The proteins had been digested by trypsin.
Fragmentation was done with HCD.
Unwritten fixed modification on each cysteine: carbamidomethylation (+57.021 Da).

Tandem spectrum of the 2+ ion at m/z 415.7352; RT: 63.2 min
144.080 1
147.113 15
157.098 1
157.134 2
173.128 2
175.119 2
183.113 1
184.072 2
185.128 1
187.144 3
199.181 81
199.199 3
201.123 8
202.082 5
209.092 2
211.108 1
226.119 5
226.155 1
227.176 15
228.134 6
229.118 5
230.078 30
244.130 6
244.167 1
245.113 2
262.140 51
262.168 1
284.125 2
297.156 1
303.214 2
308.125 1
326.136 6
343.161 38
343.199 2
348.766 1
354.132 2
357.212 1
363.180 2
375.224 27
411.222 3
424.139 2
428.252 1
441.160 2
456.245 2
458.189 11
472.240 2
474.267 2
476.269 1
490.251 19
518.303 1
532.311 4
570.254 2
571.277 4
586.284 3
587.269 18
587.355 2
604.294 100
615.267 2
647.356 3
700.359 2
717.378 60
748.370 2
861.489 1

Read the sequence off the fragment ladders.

The precursor's neutral mass is 829.456 Da, given m/z 415.7352 and charge 2+.

Take water plus a proton (19.018) as the start and read the y series from the C-terminus:
y1 147.113: +128.095 = K
y2 262.140: +115.027 = D
y3 375.224: +113.084 = L/I
y4 490.251: +115.027 = D
y5 604.294: +114.043 = N
y6 717.378: +113.084 = L/I
From the last y ion to the whole peptide (MH+): 113.09 = L/I

In the b series, reading runs from the N-terminus and begins at a proton (1.007):
b2 227.176: +226.169 = a mass that would fit L/I + L/I
b4 456.245: +229.069 = a mass that would fit D + N
Gap from the last b ion to MH+ - H2O: 356.21 = an unread stretch

It matches LLNDLDK, which is 829.455 Da by calculation. The mass differences alone cannot distinguish L from I.

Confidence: firm
Ions assigned:
| m/z | ion |
|---|---|
| 604.294 | y5 |
| 199.181 | a2 |
| 717.378 | y6 |
| 262.140 | y2 |
| 343.161 | LND internal |
| 230.078 | ND internal |
| 375.224 | y3 |
| 490.251 | y4 |
| 587.269 | y5-17 |
| 147.113 | y1 |
| 227.176 | b2 |
| 458.189 | NDLD internal |
| 201.123 | DL-28 internal |
| 228.134 | LN internal |
| 244.130 | y2-18 |
| 229.118 | DL internal |
| 202.082 | ND-28 internal |
| 586.284 | y5-18 |
| 245.113 | y2-17 |
| 456.245 | b4 |
| 472.240 | y4-18 |
| 428.252 | a4 |
| 357.212 | y3-18 |